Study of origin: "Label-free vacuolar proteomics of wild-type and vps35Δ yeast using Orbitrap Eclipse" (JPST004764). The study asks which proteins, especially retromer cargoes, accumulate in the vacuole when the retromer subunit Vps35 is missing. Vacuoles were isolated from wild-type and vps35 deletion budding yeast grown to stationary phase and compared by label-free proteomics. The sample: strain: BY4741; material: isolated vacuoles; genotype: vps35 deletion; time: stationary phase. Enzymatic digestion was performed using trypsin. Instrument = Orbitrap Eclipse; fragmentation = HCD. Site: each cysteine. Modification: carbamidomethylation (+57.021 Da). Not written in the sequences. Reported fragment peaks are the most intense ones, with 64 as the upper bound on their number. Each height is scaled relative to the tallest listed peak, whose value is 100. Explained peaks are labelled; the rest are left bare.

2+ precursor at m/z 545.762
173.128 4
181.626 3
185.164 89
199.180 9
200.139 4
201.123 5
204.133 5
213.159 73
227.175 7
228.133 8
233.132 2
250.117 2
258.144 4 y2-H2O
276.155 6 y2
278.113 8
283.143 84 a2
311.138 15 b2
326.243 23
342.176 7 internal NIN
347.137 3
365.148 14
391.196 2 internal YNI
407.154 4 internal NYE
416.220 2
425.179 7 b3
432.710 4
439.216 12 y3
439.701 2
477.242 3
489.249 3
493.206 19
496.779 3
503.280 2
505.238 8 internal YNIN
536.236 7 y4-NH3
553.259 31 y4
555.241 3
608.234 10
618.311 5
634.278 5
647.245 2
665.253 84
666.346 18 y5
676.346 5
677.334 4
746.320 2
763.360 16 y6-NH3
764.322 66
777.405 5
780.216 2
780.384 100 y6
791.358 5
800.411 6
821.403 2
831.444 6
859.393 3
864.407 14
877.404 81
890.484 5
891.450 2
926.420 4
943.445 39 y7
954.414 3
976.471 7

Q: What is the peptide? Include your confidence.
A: FYNINYEK
Conf.: 0.99